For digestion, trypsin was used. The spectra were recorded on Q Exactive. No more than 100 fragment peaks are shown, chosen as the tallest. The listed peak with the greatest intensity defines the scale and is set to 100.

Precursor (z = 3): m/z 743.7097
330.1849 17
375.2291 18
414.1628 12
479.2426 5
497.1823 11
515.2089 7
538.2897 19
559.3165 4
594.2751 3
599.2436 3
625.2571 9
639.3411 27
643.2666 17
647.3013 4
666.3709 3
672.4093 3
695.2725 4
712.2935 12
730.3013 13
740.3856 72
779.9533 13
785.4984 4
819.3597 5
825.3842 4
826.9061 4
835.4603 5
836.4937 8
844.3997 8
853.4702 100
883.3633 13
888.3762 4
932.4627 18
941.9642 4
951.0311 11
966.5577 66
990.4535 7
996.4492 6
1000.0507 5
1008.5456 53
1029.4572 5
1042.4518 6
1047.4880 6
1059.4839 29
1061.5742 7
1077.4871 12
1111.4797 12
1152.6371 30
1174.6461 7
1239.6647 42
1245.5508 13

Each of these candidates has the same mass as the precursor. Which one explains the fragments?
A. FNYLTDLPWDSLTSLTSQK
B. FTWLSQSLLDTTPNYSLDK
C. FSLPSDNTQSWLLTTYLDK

Select C (FSLPSDNTQSWLLTTYLDK). The matched b and y ions number 0 for A, 1 for B and 11 for C.

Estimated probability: 0.99
Peaks accounted for: 330.1849 [b3-18]; 375.2291 [y3]; 414.1628 [int. PSDN]; 515.2089 [int. PSDNT]; 538.2897 [y4]; 639.3411 [y5]; 643.2666 [int. PSDNTQ]; 647.3013 [b6]; 740.3856 [y6]; 835.4603 [y7-18]; 853.4702 [y7]; 932.4627 [y16-18^2]; 966.5577 [y8]; 990.4535 [b9]; 1059.4839 [b10-18]; 1077.4871 [b10]; 1152.6371 [y9]; 1239.6647 [y10]; 1245.5508 [b11-18]